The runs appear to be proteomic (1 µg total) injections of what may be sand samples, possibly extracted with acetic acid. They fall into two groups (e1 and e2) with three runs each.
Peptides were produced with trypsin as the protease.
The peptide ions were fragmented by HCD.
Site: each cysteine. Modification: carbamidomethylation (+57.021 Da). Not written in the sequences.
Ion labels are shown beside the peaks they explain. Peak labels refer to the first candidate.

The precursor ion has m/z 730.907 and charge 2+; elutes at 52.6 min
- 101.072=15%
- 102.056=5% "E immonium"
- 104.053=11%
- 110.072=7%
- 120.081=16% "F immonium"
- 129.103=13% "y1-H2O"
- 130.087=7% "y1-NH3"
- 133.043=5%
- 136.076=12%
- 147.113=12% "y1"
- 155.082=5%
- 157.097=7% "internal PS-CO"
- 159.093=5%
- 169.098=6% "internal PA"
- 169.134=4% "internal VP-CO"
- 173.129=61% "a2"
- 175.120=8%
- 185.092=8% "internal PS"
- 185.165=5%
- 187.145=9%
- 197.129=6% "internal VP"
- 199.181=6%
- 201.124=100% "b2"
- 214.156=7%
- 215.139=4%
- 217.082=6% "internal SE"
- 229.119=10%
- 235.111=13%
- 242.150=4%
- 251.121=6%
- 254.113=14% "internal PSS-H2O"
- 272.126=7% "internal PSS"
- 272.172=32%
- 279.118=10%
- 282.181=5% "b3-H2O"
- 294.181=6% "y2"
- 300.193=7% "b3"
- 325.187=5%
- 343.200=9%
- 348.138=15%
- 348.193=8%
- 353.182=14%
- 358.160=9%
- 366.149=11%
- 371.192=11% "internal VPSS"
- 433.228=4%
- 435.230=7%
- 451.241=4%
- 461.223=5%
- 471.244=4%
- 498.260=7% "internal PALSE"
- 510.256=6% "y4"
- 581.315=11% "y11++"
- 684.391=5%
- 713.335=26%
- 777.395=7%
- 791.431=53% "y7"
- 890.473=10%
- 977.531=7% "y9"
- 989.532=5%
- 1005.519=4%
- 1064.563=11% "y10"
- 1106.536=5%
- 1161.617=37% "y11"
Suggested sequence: TVVPSSVPALSEFK
Confidence: 0.99
Chemical formula: C67H109N15O21; Observed mass: 1459.799 Da